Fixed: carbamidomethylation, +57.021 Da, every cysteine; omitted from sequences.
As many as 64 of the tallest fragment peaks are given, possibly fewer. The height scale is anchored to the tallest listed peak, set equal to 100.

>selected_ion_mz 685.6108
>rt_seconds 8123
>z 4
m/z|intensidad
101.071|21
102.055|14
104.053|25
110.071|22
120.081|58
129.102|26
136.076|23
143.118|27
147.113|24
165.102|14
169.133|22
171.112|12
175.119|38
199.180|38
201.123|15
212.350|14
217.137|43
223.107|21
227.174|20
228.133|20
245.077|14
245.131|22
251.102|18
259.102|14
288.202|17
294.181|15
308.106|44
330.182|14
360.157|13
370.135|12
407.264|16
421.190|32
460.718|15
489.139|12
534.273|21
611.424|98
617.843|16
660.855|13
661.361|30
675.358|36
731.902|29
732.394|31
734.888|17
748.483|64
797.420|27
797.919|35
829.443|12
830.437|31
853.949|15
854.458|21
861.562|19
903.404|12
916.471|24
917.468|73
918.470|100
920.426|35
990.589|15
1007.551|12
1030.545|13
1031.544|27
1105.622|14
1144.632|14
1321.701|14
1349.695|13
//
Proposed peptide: FCIISGNQLLMLDEDEIHPLLIR (99%)
Modifications: only the fixed ones | Molecular formula: C122H199N31O36S2 | Calculated mass: 2738.4135 Da | Precursor mass error: +0.2 ppm | Share of listed intensity explained: 61% | Precursor neutral mass: 2738.414 Da | Order not shown by the fragments: F1-C2, S5-G6, N7-Q8, P19-L21
Fragment annotation: 175.119: y1, 288.202: y2, 611.424: y5, 748.483: y6, 861.562: y7, 990.589: y8, 1105.622: y9, 617.843: y10++, 1349.695: y11, 675.358: y11++, 731.902: y12++, 797.420: y13++, 853.949: y14++, 1031.544: y17++, 308.106: b2, 421.190: b3, 534.273: b4, 920.426: b8, 903.404: b8-NH3, 199.180: int. II-CO, 201.123: int. IS, 217.137: int. LM-CO, 227.174: int. II, 245.077: int. DE, 245.131: int. LM, 259.102: int. SGN, 360.157: int. MLD, 489.139: int. DEDE, 101.071: immonium Q, 102.055: immonium E, 104.053: immonium M, 110.071: immonium H, 120.081: immonium F, 732.394: y12++ iso1, 797.919: y13++ iso1, 854.458: y14++ iso1

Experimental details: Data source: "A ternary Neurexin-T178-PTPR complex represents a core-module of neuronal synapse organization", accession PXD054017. Species listed for the study: Mus musculus and Rattus norvegicus. Sample details: material: brain membrane fraction; treatment: none (input membranes); method: Q Exactive HF-X, HCD top25. Digested with trypsin. Peptides were fragmented with HCD.